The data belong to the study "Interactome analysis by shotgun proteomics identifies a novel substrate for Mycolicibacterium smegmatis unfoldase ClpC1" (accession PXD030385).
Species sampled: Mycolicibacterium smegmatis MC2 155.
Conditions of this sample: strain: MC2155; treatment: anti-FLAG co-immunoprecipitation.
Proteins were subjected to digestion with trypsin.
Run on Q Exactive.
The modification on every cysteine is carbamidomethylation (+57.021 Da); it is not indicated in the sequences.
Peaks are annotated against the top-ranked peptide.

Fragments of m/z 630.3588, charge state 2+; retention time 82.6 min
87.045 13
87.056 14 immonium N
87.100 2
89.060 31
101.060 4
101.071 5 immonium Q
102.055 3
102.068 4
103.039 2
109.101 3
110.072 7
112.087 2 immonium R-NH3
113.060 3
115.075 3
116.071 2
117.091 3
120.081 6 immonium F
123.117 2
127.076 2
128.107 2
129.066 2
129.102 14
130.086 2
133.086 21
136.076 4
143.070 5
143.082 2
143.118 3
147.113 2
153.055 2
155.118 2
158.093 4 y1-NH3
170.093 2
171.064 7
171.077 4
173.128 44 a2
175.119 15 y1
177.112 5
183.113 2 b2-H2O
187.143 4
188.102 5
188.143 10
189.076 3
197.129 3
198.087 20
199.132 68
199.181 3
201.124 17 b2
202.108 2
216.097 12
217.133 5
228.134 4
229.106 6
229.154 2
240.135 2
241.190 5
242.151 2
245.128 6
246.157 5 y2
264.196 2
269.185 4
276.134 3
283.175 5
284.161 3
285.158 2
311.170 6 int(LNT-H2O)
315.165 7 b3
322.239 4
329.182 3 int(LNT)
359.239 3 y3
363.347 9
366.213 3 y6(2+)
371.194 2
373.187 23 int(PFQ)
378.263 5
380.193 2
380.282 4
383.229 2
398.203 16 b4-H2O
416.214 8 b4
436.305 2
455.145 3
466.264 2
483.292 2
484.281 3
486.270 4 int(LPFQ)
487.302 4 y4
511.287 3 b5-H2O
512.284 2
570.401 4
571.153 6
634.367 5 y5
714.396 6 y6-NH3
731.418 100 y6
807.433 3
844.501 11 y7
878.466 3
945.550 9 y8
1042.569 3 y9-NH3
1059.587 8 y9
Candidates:
- SLNTLPFQIAR	very high, 99%
Modifications: none | Elemental formula: C57H94N16O16 | Monoisotopic mass: 1258.7034 Da | Mass error: -0.3 ppm | Explained intensity: 45% | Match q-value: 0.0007 | From protein: Small ribosomal subunit protein uS4 (rpsD, A0QSL7) | Taxon: Mycolicibacterium smegmatis | Precursor neutral mass: 1258.703 Da | Stretches of unproven order: S1-L2